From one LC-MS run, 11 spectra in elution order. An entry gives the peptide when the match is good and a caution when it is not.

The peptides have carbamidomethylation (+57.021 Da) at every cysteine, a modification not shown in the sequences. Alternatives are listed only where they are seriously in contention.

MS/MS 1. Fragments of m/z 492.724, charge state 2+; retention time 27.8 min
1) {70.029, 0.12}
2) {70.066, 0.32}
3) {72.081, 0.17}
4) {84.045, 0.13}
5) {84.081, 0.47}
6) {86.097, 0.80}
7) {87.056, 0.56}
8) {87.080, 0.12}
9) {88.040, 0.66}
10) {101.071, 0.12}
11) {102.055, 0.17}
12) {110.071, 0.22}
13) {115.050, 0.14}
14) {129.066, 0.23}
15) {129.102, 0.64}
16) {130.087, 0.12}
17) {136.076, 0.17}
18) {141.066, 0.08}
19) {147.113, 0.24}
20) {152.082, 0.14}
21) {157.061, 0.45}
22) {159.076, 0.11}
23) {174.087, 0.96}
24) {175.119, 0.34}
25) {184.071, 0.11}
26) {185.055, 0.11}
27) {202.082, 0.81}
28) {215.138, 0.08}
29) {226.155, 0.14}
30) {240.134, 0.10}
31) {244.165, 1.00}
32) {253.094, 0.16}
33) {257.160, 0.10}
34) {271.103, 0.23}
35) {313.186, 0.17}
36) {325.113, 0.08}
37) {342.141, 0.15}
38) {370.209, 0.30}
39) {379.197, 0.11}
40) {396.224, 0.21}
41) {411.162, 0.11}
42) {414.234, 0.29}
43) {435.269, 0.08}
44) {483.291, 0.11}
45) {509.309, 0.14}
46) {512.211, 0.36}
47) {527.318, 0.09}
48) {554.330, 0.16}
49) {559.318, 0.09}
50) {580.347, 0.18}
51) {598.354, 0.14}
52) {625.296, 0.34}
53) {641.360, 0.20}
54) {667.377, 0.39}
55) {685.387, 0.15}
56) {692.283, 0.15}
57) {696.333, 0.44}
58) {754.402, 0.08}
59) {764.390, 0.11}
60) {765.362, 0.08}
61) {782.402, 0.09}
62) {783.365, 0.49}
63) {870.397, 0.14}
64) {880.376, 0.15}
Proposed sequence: unidentified

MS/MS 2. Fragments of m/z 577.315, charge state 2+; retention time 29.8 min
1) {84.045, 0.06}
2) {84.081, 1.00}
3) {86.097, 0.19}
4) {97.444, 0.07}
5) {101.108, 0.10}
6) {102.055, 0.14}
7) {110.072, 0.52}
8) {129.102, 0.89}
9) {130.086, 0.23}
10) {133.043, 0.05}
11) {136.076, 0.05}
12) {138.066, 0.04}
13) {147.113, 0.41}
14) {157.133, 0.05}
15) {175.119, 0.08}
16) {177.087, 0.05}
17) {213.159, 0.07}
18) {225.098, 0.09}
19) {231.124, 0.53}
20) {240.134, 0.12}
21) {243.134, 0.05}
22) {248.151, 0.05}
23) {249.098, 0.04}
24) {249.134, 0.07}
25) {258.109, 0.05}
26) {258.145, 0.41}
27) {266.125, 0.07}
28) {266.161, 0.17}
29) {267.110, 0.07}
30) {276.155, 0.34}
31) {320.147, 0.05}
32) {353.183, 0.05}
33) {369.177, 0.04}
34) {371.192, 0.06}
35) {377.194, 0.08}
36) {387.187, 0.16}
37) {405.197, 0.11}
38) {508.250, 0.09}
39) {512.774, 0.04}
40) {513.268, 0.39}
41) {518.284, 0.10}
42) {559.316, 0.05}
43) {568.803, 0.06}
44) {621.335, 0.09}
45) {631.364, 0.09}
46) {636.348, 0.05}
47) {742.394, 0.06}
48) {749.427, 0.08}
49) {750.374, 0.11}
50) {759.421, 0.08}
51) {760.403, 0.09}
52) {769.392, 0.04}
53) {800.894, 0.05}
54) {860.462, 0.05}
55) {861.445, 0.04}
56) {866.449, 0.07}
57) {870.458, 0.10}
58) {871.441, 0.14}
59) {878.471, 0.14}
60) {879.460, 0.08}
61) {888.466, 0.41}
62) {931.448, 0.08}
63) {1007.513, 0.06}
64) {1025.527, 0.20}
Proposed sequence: VM(+15.99)LYLLEEK (weak) or IAHVTLNEEK (very weak)
Ion assignments (top candidate): immonium E-H2O at 84.045 | immonium K-NH3 at 84.081 | immonium L/I at 86.097 | immonium K at 101.108 | immonium E at 102.055 | y_1-H2O at 129.102 | y_1-NH3 at 130.086 | immonium Y at 136.076 | y_1 at 147.113 | y_2-H2O at 258.145 | y_2 at 276.155 | y_3-H2O at 387.187 | y_3 at 405.197 | y_4 at 518.284 | p-NH3++ at 568.803 | y_5 at 631.364 | b_5 at 636.348 | b_6 at 749.427 | b_7-H2O at 860.462 | b_7 at 878.471 | b_8 at 1007.513

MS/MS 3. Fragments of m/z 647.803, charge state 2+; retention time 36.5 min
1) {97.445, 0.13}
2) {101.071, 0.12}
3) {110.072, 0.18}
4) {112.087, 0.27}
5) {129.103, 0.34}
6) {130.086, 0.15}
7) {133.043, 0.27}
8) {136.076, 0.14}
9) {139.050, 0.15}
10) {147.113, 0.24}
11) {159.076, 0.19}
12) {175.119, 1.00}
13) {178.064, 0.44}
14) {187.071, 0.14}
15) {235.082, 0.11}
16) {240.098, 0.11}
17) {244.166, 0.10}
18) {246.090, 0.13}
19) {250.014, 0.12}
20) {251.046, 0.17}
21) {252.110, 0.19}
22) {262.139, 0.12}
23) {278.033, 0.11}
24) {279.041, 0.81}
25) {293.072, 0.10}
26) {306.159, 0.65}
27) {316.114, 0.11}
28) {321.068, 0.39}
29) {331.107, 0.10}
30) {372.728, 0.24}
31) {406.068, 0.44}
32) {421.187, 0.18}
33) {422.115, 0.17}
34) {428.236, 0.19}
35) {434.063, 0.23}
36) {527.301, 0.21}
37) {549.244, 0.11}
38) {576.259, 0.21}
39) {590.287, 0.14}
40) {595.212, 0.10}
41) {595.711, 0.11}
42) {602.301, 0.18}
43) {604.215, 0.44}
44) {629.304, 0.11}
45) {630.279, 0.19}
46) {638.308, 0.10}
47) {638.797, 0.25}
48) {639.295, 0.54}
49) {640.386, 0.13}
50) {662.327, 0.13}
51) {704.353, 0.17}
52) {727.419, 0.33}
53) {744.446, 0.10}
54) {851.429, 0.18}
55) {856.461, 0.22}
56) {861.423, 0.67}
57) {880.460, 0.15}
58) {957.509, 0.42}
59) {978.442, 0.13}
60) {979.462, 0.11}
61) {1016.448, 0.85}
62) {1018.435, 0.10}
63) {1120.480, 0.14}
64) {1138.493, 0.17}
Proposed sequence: no peptide assigned

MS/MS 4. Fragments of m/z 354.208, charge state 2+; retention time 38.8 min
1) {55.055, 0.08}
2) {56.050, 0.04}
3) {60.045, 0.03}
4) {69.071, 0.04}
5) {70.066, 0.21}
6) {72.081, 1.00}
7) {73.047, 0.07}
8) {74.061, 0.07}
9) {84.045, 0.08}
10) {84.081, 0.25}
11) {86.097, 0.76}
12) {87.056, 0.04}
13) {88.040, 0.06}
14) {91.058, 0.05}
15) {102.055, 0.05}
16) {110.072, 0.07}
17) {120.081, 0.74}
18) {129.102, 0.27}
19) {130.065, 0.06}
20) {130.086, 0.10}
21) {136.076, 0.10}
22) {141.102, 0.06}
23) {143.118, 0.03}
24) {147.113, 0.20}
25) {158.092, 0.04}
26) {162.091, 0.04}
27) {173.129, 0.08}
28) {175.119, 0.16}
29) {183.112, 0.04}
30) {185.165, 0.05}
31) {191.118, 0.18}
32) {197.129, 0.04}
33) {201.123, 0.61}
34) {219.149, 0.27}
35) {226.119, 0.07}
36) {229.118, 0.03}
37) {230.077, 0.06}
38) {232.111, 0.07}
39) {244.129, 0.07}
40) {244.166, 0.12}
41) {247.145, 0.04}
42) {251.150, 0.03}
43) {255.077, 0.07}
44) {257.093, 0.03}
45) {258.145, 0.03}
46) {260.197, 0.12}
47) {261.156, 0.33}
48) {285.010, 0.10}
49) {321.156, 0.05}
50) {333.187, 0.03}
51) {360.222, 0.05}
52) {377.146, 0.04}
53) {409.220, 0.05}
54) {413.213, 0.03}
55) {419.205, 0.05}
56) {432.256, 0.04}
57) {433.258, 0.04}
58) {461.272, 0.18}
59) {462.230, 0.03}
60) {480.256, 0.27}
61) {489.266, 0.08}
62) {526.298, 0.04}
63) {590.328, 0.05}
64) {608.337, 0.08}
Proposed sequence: no confident match

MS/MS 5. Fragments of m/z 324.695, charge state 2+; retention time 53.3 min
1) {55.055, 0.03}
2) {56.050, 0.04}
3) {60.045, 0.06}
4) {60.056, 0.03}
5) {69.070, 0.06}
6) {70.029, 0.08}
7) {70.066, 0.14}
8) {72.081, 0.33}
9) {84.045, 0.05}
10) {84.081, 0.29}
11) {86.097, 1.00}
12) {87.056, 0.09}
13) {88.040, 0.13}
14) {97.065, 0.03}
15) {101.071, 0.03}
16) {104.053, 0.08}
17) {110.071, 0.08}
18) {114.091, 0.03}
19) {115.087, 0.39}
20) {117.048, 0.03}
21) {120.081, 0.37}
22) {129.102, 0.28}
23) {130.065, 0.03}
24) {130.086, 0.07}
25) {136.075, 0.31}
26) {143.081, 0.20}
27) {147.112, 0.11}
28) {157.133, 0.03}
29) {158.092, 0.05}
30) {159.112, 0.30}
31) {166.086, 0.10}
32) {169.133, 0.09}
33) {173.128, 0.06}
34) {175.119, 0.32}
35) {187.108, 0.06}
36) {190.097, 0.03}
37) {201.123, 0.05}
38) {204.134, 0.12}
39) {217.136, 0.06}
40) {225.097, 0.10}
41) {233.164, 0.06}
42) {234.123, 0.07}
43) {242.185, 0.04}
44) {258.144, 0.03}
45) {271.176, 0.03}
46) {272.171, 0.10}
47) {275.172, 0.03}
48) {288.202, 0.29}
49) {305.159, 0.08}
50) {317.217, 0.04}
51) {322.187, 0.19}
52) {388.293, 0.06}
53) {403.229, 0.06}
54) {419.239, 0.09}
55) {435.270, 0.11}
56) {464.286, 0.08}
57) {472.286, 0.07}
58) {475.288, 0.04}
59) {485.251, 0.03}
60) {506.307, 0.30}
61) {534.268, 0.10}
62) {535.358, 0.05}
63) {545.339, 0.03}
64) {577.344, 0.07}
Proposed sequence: no peptide assigned

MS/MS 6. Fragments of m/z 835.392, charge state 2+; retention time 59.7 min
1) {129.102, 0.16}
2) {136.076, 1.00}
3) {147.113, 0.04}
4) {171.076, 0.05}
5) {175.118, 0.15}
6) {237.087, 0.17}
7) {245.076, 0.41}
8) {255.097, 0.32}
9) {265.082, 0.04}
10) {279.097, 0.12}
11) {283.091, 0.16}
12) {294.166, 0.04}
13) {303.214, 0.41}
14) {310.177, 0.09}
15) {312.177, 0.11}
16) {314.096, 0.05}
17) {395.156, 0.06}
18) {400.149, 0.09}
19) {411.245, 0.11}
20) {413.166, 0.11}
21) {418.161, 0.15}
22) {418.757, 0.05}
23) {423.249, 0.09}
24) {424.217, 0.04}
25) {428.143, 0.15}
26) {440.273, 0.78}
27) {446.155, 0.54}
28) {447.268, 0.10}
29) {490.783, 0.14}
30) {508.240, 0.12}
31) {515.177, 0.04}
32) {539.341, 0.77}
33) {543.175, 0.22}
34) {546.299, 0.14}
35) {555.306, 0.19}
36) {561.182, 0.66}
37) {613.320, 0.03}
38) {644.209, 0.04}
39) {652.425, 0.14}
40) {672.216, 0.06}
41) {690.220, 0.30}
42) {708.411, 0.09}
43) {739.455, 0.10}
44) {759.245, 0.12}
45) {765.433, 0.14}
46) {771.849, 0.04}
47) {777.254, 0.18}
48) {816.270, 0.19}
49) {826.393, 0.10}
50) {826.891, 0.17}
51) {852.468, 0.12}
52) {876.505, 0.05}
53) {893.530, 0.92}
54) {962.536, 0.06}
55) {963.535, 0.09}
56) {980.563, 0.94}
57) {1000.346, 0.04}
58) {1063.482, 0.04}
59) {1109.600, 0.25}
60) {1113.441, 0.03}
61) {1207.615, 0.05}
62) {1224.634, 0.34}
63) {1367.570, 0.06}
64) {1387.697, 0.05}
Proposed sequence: unidentified

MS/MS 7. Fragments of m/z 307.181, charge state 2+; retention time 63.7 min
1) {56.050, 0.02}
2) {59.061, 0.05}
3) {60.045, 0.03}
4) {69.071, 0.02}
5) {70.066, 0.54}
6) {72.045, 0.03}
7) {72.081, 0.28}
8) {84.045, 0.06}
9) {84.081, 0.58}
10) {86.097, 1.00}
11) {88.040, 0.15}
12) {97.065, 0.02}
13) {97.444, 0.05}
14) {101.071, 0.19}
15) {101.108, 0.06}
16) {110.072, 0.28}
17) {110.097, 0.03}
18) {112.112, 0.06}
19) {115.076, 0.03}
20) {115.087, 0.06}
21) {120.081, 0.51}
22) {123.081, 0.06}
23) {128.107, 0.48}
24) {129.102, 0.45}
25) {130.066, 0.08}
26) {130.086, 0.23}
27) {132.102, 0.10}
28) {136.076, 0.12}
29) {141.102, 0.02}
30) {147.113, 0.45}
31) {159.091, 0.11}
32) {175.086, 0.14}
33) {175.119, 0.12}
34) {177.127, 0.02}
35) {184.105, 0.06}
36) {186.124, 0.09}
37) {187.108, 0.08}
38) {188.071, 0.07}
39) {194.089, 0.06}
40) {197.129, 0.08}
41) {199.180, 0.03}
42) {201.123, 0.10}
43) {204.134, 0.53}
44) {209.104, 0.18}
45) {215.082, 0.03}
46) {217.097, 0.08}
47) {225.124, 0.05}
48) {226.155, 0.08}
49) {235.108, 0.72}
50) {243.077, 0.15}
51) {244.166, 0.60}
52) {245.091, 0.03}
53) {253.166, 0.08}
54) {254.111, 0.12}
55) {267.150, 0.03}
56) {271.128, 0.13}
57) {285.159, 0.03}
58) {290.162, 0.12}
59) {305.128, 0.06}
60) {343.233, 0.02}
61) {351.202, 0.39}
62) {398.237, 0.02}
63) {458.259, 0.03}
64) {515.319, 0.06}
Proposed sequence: unassigned

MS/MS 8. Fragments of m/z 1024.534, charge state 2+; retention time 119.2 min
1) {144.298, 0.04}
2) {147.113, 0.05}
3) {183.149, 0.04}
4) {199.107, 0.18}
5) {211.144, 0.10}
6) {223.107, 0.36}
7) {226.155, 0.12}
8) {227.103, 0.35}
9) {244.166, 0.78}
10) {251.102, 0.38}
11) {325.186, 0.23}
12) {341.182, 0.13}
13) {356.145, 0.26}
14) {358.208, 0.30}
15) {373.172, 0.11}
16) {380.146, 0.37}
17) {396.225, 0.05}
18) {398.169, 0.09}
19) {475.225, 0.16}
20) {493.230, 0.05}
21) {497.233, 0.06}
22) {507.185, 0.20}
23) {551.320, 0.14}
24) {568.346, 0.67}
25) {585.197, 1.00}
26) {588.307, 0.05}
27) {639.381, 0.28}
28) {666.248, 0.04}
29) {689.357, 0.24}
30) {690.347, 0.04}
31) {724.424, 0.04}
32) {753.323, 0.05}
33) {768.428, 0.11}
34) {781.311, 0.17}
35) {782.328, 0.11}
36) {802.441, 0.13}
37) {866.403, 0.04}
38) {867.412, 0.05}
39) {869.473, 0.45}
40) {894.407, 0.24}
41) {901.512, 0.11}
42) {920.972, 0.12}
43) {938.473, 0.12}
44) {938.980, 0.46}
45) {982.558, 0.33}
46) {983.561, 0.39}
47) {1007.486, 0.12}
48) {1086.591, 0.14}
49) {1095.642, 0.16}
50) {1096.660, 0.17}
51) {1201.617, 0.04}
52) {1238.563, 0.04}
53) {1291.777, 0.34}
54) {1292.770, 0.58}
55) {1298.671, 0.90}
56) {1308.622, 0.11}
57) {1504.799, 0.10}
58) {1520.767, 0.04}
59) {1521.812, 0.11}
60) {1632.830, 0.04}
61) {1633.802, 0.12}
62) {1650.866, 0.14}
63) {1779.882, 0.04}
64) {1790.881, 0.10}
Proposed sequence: none found

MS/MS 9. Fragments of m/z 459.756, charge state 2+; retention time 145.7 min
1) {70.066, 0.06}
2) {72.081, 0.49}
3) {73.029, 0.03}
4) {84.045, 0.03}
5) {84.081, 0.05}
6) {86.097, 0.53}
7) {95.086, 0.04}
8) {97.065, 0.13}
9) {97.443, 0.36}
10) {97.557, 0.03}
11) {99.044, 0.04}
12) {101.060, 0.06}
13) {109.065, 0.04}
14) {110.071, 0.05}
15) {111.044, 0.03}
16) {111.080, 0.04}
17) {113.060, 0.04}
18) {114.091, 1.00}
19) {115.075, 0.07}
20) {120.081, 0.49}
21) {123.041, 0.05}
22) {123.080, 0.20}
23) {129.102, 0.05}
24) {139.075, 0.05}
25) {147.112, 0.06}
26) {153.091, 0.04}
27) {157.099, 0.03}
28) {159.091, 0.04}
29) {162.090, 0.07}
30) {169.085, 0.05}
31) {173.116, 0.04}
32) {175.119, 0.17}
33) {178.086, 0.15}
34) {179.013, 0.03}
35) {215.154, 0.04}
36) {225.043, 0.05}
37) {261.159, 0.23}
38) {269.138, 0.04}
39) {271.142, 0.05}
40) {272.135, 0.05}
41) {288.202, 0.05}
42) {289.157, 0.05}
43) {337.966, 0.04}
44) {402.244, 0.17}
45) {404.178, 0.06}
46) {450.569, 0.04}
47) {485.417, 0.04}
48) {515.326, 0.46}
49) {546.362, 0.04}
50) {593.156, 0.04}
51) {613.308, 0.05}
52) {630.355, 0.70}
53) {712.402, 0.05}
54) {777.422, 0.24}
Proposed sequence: unidentified

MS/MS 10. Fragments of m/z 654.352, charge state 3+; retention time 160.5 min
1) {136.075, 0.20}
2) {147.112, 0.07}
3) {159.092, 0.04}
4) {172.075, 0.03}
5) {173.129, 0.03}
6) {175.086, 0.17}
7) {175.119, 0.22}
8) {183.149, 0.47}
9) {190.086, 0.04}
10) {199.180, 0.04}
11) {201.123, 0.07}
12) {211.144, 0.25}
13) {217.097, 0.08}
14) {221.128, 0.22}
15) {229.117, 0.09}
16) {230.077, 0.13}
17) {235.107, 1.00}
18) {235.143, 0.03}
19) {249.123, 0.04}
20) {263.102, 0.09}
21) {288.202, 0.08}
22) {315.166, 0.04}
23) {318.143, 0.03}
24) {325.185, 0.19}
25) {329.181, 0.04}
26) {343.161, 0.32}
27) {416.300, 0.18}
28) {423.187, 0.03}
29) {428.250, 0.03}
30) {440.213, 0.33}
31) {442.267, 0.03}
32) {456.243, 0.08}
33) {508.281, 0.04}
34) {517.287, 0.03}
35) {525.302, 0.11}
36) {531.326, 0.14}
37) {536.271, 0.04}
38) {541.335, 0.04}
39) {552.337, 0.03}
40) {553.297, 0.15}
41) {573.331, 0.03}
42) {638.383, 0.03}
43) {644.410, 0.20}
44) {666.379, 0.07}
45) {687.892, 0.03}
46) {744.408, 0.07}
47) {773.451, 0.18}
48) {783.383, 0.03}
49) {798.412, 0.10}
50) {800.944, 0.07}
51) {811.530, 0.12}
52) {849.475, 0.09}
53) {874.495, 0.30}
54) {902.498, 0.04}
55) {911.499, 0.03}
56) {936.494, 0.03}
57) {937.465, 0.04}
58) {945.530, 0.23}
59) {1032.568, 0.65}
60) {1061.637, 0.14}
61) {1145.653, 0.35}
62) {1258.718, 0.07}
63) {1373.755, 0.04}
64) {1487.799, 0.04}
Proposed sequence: no peptide assigned

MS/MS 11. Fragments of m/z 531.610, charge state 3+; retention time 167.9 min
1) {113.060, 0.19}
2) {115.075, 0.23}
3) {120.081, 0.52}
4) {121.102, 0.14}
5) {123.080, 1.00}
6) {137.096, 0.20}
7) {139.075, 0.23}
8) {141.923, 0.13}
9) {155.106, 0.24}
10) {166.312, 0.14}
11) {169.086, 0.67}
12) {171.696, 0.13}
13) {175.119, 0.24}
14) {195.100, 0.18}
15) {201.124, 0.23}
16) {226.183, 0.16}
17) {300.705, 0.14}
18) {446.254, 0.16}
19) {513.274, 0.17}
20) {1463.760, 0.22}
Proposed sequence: no confident match

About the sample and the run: Taxon: Mus musculus. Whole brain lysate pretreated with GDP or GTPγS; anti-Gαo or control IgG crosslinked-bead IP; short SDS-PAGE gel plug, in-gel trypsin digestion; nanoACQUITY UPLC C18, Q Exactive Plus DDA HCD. Sample conditions: material: whole brain lysate immunoprecipitate; treatment: control IgG IP; extract: gel plug in-gel tryptic digest. Digestion was done with trypsin. Recorded with HCD fragmentation (instrument: Q Exactive Plus).